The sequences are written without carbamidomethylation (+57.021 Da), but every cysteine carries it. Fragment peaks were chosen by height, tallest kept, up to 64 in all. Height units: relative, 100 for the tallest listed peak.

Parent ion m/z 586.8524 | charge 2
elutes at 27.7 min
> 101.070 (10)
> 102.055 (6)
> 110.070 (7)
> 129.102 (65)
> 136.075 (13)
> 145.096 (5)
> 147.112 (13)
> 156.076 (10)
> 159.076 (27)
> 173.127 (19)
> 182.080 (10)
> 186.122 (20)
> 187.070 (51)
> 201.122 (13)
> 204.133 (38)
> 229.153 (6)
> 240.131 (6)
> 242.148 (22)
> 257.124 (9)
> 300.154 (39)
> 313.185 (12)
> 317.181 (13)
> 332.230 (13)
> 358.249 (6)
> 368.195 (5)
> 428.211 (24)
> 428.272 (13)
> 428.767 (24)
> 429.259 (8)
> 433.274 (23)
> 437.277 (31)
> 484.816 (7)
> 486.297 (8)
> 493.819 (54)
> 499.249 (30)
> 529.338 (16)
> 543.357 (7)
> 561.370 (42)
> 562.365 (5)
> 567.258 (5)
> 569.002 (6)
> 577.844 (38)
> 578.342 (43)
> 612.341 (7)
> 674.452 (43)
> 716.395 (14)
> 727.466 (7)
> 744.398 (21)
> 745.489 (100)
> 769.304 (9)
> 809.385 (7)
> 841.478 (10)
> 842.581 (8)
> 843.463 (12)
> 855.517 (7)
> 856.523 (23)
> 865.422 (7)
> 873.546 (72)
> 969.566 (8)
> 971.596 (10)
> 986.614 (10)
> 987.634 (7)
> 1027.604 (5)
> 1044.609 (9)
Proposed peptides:
1. DALQAIKTKGK: confident, 99%
Molecular formula: C51H93N15O16; Mass error: -1.9 ppm; Share of listed intensity explained: 75%; Bonds covered: 10 of 10; Protein: Carbonic anhydrase 1 (CA1, P00915); Position in protein: 163-173; Protein's organism: Homo sapiens
Assignments: 745.489 y7, 873.546 y8, 129.102 y1-H2O, 493.819 y9 2+, 187.070 b2, 674.452 y6, 578.342 precursor-NH3 2+, 561.370 y5, 300.154 b3, 204.133 y2, 577.844 precursor-H2O 2+, 437.277 y8 2+, 499.249 b5, 159.076 a2, 428.767 y8-NH3 2+, 428.211 b4, 856.523 y8-NH3, 433.274 y4, 242.148 internal LQ, 186.122 y2-H2O, 529.338 y10 2+, 332.230 y3, 428.272 y8-H2O 2+, 147.112 y1, 313.185 internal ALQ, 841.478 b8, 101.070 Imm-Q, 969.566 b9, 484.816 y9-H2O 2+, 543.357 y5-H2O

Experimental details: In terms of species, the sample is from Homo sapiens. Tandem mass spectra were obtained by HCD.